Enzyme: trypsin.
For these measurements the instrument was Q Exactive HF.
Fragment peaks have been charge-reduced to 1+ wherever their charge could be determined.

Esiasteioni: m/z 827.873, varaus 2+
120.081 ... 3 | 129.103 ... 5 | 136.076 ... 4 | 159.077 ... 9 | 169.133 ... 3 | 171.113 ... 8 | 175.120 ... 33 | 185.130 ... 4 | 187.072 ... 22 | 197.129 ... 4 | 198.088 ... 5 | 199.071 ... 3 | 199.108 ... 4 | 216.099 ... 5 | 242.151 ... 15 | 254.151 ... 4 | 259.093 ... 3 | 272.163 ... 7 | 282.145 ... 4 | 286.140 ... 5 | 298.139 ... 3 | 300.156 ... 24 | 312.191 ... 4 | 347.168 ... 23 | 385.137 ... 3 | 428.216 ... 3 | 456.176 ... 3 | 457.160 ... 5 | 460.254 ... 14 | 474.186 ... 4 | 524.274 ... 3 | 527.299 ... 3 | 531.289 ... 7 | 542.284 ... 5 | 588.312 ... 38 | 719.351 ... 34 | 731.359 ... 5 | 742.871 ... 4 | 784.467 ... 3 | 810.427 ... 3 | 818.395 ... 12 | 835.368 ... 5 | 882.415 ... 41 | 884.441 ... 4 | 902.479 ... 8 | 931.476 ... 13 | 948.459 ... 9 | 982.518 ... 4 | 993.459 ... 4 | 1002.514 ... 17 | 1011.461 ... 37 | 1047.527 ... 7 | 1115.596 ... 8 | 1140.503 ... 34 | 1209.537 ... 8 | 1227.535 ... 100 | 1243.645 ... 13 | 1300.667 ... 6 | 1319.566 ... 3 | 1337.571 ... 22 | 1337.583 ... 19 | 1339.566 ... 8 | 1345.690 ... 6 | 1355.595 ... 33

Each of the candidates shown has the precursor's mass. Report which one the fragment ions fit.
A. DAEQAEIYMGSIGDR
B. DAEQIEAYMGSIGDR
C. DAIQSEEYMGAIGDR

C. Matched b and y ions per candidate: 4 for A, 4 for B and 14 for C.

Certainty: 99%
Peak labels:
y1: 175.120
y3: 347.168
y4: 460.254
y5: 531.289
y6: 588.312
y7: 719.351
y8: 882.415
y9: 1011.461
y10: 1140.503
y11: 1227.535
y12: 1355.595
b2: 187.072
b3: 300.156
b4: 428.216
y12-H2O: 1337.583
b3-H2O: 282.145
a2: 159.077
a3: 272.163
int. IG: 171.113
int. AI: 185.130
int. QS-H2O: 198.088
int. QS: 216.099
int. IQ: 242.151
int. EE: 259.093
int. IGD: 286.140
int. QSEE: 474.186
imm Y: 136.076